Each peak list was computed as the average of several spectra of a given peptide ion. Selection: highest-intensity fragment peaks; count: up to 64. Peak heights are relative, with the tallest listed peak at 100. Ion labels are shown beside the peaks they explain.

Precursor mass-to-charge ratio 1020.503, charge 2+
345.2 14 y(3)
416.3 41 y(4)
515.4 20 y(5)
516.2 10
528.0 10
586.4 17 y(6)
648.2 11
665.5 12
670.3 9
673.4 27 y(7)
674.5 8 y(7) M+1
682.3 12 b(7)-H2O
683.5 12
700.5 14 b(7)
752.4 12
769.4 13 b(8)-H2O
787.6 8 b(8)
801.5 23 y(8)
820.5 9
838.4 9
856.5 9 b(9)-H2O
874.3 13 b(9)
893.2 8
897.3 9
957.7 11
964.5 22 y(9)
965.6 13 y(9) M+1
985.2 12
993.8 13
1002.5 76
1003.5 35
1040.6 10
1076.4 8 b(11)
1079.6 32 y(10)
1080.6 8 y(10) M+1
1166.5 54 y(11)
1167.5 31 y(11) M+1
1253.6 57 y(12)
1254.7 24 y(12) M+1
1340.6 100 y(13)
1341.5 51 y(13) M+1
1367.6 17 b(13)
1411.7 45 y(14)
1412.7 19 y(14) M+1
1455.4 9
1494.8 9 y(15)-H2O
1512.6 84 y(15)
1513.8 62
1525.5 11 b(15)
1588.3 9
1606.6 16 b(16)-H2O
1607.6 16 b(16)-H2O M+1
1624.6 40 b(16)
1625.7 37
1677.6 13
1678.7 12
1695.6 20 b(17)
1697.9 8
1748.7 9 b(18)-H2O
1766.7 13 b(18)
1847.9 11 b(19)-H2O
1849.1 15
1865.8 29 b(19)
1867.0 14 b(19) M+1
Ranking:
- TQNAITASSSDYQSAVAAVR, 99%
Elemental formula: C84H138N26O33
Matched intensity: 69%
Bond coverage: 15 of 19
Protein: Septation protein imp2 (imp2, Q10199)
Species: Schizosaccharomyces pombe
Stretches of unproven order: T1-I5

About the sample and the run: The sample originates from Schizosaccharomyces pombe. Precursor fragmentation: CID. The fragment scans are low resolution (about ±0.5 m/z).